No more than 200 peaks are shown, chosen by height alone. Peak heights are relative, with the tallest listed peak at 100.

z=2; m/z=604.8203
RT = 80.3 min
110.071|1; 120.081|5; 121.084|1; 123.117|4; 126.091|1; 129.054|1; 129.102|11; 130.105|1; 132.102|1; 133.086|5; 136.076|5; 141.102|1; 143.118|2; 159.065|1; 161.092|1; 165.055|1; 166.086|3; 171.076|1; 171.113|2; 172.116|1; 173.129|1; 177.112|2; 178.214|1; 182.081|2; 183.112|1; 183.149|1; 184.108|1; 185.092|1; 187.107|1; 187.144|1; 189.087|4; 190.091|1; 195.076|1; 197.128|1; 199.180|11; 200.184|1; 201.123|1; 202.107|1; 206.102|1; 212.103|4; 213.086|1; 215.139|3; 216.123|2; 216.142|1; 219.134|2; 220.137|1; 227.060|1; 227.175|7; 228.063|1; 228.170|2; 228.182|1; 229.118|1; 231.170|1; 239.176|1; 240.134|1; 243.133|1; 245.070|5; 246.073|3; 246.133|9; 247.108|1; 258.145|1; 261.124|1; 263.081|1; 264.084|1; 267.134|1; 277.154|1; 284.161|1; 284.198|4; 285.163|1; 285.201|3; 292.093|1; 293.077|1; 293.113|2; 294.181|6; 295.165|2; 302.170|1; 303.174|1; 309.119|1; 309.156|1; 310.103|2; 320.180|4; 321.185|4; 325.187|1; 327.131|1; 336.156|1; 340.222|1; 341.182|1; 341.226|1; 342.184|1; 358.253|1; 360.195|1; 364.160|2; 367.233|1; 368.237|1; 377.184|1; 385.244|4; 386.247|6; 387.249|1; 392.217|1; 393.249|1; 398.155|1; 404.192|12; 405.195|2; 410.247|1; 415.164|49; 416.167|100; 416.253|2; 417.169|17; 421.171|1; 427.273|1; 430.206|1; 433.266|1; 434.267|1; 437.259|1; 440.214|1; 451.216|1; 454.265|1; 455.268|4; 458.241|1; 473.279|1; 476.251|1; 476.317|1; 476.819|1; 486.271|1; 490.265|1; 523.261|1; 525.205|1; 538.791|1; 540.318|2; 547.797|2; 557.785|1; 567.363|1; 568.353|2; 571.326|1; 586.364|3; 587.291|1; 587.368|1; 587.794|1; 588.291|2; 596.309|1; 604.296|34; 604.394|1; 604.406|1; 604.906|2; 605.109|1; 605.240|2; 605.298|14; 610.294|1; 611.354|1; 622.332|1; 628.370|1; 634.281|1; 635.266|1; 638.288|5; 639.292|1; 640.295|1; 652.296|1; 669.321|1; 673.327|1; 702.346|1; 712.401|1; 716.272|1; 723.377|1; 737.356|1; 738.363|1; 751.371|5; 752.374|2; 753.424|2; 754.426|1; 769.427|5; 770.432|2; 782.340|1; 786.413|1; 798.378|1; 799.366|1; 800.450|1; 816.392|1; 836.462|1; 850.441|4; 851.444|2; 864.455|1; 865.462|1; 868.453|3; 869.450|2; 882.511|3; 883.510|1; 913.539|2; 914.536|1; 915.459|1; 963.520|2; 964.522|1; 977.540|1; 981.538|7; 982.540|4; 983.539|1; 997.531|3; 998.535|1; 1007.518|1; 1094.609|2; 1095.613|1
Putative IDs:
1) NPDLGTAFVKF [0.90]
PTMs: none
Chemical formula: C57H85N13O16
Calculated monoisotopic mass: 1207.6237 Da
Bond coverage: 10 of 10
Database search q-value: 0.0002
Source protein: Arf-GAP with SH3 domain, ANK repeat and PH domain-containing protein 1 (ASAP1, Q9ULH1)
Taxon: Homo sapiens
Measured neutral mass: 1207.626 Da
Annotated peaks: {"294.181": "y2", "769.427": "y7", "120.081": "F immonium", "212.103": "b2", "997.531": "y9", "166.086": "y1", "882.511": "y8", "547.797": "y10(2+)", "770.432": "y7 iso1", "310.103": "b3-17", "540.318": "y4", "883.510": "y8 iso1", "327.131": "b3", "712.401": "y6", "998.535": "y9 iso1", "799.366": "b8-17", "277.154": "y2-17", "611.354": "y5", "195.076": "b2-17", "440.214": "b4", "393.249": "y3", "184.108": "a2", "490.265": "y9-18(2+)", "798.378": "b8-18", "309.119": "b3-18", "915.459": "b9", "652.296": "b7-17", "538.791": "y10-18(2+)", "596.309": "p-17(2+)", "121.084": "F immonium iso1", "816.392": "b8", "669.321": "b7"}

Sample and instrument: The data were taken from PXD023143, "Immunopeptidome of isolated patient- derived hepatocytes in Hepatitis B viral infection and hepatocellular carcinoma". The biological material was derived from Homo sapiens. Recorded for this sample: extract: HLA-I bound peptides (immunoprecipitation). Which protease was used? None; the peptides were measured undigested. The fragmentation method was HCD, and the measurements were made on Orbitrap Fusion Lumos.